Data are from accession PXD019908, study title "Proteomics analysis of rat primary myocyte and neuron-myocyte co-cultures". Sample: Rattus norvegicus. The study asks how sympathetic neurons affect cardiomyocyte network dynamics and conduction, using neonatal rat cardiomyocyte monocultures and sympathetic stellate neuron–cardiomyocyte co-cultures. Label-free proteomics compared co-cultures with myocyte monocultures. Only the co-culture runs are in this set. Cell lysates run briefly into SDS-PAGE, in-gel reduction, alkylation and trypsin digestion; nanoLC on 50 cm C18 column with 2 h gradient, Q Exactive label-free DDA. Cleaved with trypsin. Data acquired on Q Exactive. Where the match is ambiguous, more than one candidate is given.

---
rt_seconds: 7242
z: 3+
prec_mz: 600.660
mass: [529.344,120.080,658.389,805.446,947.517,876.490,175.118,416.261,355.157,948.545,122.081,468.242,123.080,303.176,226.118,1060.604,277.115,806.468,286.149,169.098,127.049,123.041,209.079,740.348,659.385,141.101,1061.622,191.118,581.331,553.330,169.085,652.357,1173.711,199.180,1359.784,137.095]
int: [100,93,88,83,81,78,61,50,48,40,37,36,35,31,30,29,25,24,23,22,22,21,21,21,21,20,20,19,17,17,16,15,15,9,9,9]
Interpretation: GSQPAGELLAAFELIQR [99%]
Monoisotopic mass: 1798.9577 Da
Share of listed intensity explained: 76%
Source protein: Dysferlin (Dysf, A0A0G2K7B6)
Species: Rattus norvegicus
Measured neutral mass: 1798.958 Da
Matched peaks:
m/z 120.080: imm(F)
m/z 127.049: b2-H2O
m/z 141.101: int PA-CO
m/z 169.098: int PA
m/z 175.118: y1
m/z 226.118: int QP
m/z 277.115: int FE
m/z 286.149: y2-NH3
m/z 303.176: y2
m/z 355.157: int PAGE
m/z 416.261: y3
m/z 468.242: int PAGEL
m/z 529.344: y4
m/z 581.331: int PAGELL
m/z 658.389: y5
m/z 740.348: b8
m/z 805.446: y6
m/z 876.490: y7
m/z 947.517: y8
m/z 1060.604: y9
m/z 1173.711: y10
m/z 1359.784: y12